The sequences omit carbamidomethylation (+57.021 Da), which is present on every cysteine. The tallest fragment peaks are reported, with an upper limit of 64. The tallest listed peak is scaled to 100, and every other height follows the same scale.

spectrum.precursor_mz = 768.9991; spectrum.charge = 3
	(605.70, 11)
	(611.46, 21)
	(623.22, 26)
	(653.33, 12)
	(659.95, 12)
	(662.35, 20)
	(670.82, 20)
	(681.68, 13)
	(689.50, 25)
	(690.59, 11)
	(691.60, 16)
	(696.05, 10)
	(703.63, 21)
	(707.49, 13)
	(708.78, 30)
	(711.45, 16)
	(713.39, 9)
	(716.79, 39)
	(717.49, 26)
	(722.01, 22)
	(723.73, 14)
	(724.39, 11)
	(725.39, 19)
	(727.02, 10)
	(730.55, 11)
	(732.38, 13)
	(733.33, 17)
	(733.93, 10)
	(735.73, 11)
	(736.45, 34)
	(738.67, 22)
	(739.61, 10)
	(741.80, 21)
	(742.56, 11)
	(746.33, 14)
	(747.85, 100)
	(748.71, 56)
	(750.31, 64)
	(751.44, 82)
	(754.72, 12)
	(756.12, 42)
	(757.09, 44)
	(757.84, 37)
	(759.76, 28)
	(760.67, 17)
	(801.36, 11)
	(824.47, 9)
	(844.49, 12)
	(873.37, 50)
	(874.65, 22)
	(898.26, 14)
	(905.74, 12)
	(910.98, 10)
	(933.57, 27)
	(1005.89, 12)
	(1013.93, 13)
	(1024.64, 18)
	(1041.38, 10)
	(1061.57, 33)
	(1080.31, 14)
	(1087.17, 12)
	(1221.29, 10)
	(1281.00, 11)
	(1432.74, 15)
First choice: TRDECPNPNCGAGVFM[+15.9949]AQHK
Probability: 90%
Modified residues: oxidation on M16
Formula: C93H145N31O32S3
Explained intensity: 20%
Cleavages seen: 7 of 19
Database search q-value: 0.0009
Order not fixed by the main ion series: T1-R2, D3-C5, P6-N7, P8-N9, G11-A12, G13-H19
Annotated peaks:
611.46	y11(2+)
662.35	b5
716.79	y13(2+)
756.12	b14-H2O(2+)
873.37	b7
933.57	y8
1024.64	y18(2+)
1061.57	y10
1080.31	b19(2+)
1432.74	y13

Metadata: Sample from Trypanosoma brucei. Experimental condition: material: bloodstream-form cells, affinity-purified protein complexes; extract: tandem affinity purification eluate. For digestion, trypsin was used. These are CID spectra acquired on LTQ Orbitrap. Fragment masses are of low resolution, good to about 0.5 m/z.